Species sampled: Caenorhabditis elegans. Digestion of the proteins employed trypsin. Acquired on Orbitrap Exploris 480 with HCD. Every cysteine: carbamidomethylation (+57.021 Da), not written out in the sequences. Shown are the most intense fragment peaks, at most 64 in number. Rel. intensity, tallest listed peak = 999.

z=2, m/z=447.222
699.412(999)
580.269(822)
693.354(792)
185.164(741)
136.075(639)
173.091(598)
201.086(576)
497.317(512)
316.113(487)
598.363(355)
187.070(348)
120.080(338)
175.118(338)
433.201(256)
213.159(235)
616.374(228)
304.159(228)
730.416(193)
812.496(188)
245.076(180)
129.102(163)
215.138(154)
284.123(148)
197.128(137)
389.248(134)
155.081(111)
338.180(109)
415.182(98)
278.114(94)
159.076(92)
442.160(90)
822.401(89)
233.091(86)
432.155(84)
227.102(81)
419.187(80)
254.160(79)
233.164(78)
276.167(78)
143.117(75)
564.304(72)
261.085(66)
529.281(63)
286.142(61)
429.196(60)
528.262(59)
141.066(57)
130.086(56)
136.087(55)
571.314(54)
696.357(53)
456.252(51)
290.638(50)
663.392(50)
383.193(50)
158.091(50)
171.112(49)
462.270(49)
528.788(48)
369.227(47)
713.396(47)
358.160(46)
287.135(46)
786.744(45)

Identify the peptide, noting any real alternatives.
AEIFEER 99%

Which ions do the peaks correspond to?
y4	580.269
y5	693.354
a2	173.091
b2	201.086
imm F	120.080
y1	175.118
y3	433.201
y2	304.159
y6	822.401
y4++	290.638
y1-NH3	158.091
y2-NH3	287.135

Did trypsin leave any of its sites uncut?
Zero.

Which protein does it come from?
Non-muscle myosin heavy chain II (nmy-2, Q22869), residues 914 to 920.

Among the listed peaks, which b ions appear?
b2.